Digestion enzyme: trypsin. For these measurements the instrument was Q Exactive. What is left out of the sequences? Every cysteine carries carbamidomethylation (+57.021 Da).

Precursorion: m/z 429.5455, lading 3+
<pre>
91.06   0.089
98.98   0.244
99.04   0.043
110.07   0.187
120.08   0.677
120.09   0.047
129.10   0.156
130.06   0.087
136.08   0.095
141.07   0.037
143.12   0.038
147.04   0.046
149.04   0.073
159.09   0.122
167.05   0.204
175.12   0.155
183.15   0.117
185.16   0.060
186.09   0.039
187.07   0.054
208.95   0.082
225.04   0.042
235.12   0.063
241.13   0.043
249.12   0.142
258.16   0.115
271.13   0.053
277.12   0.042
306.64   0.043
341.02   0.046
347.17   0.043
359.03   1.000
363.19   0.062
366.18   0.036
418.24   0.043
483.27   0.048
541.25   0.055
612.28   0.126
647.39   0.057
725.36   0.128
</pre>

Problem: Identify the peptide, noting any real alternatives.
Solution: FEWVLAGHGDR
Est. probability: 99%
Also possible: none

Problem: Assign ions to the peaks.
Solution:
mz,ion
120.08,imm(F)
110.07,imm(H)
175.12,y1
249.12,a2
725.36,y7
612.28,y6
159.09,imm(W)
363.19,y7^2
541.25,y5
271.13,y5^2
306.64,y6^2
347.17,y3
277.12,b2

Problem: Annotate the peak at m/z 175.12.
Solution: The peak at m/z 175.12 is y1: the last residue (R), charge 1+.

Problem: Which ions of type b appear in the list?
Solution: b2.

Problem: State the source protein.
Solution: Metallo-beta-lactamase superfamily hydrolase (NITMOv2_0029, A0A0K2G6B3), residues 257 to 267.